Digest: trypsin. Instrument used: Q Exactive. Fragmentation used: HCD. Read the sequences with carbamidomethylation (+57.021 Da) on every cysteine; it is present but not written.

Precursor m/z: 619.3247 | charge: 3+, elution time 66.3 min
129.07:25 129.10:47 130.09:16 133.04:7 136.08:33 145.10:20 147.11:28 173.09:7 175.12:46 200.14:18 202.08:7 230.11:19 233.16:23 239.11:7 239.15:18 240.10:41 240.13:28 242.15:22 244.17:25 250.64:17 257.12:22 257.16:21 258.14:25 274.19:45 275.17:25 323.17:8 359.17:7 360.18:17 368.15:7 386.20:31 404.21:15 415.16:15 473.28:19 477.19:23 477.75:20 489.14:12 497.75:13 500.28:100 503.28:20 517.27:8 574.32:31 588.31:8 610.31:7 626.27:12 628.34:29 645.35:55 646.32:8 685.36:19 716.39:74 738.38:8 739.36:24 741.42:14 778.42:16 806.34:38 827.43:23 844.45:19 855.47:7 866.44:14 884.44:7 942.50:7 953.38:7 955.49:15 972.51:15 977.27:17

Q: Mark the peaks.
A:
147.11	y1 +K
275.17	y2 +Q
404.21	y3 +E
503.28	y4 +V
574.32	y5 +A
645.35	y6 +A
716.39	y7 +A
844.45	y8 +Q
972.51	y9 +Q
257.16	b2 +QK
386.20	b3 +E
884.44	b7
129.10	y1-H2O
130.09	y1-NH3
258.14	y2-NH3
827.43	y8-NH3
955.49	y9-NH3
477.75	y9-H2O^2+
239.15	b2-H2O
240.13	b2-NH3
738.38	b6-H2O
739.36	b6-NH3
866.44	b7-H2O
497.75	b8-H2O^2+
242.15	internal QL
257.12	internal QQ

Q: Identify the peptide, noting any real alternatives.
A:
1. QKEEQLQQQAAAVEQK	0.99

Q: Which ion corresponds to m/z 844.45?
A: The peak at m/z 844.45 belongs to y8, i.e. the last 8 residues (QAAAVEQK), charge 1+.